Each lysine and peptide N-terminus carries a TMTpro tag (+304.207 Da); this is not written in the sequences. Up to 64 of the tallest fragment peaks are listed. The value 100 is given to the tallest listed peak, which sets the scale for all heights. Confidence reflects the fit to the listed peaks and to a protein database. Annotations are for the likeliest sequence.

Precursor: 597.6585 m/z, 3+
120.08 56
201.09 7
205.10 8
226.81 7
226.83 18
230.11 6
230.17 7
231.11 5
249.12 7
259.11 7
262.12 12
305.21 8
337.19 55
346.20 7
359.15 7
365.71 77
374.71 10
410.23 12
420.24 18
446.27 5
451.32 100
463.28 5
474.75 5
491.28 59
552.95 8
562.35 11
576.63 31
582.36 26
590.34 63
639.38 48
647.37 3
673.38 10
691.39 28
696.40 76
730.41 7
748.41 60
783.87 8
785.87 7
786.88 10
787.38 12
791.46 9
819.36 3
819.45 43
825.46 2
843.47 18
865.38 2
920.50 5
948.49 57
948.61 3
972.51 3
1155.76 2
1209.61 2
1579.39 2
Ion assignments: 451.32 [y1]; 696.40 [y4]; 590.34 [b3]; 748.41 [b5]; 491.28 [b2]; 948.49 [b7]; 120.08 [imm. F]; 639.38 [y3]; 819.45 [b6]; 691.39 [b4]; 582.36 [y2]; 420.24 [b1]; 843.47 [y5]; 262.12 [int(FGG)]; 562.35 [a3]; 673.38 [b4-H2O]; 791.46 [a6]; 305.21 [intact tag]; 205.10 [int(FG)]; 730.41 [b5-H2O]; 359.15 [int(TGAE)]; 201.09 [int(AE)]; 230.11 [int(TGA)]; 920.50 [a7]; 463.28 [a2]; 972.51 [y6]; 1209.61 [b10]
Candidate sequences:
1. DAVTGAEFGGMK [99%]
Precursor mass error: +0.4 ppm
Bonds covered: 11 of 11
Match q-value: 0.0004
Protein's organism: Bdellovibrio bacteriovorus

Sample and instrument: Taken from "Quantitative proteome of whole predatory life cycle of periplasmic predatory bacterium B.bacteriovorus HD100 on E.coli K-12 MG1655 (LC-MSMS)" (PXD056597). The sample originates from Bdellovibrio bacteriovorus HD100. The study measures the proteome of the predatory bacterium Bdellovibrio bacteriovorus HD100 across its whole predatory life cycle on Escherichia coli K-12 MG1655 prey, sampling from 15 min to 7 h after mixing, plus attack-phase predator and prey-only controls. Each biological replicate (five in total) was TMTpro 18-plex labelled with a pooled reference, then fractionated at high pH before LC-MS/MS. Sample conditions: strain: HD100 and K-12 MG1655; material: cell pellet; genotype: wild type; medium: Ca/HEPES buffer. The enzyme used for digestion was trypsin. Instrument for these spectra: Orbitrap Fusion Lumos.